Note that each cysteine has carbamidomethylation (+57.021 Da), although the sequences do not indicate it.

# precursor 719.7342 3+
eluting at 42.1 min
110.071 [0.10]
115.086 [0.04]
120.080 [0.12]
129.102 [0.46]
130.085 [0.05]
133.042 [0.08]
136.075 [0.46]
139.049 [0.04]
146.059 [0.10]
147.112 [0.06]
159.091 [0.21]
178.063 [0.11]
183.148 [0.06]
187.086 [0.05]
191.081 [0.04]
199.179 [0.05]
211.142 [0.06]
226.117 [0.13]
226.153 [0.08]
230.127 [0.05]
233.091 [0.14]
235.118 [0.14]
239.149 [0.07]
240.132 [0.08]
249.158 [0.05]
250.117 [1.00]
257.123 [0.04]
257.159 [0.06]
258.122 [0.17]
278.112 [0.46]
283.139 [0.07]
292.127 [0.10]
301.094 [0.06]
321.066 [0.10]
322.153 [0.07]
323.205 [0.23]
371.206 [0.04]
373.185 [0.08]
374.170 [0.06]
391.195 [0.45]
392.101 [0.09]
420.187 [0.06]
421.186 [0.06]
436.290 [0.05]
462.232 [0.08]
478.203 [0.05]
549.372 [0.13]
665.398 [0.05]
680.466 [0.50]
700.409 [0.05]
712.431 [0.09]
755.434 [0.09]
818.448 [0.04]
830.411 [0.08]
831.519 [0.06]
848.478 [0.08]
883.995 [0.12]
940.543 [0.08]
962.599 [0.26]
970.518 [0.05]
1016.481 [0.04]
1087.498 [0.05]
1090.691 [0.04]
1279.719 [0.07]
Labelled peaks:
y6	680.466
y9	962.599
y10	1090.691
y13(2+)	755.434
y14(2+)	848.478
y15(2+)	883.995
y16(2+)	940.543
b2	278.112
b3	391.195
b4	462.232
y12-NH3(2+)	665.398
b3-H2O	373.185
b3-NH3	374.170
a2	250.117
QP internal	226.117
KP internal	226.153
AW-CO internal	230.127
QQ internal	257.123
QK internal	257.159
AW internal	258.122
PGQ internal	283.139
YQ internal	292.127
PPK internal	323.205
LAW internal	371.206
YQQ internal	420.187
AWY internal	421.186
PPKL internal	436.290
WYQ internal	478.203
PPKLL internal	549.372
imm Y	136.075
imm W	159.091
Best hit: NYLAWYQQKPGQPPKLLI (0.90)
PTMs: none; Chemical formula: C104H157N25O25; Precursor mass error: +1.2 ppm; Cleavages seen: 7 of 17; Organism: Homo sapiens; Residues the ladder does not order: N1-Y2, Y6-Q8, P10-Q12, P13-I18

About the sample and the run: Sample species: Homo sapiens. The sample: material: urine; clinical group: healthy; extract: protein fraction (ultrafiltration retentate, digested); fraction: fraction 7-9; method: LC-MS/MS, Q Exactive. How were the ions fragmented? By HCD.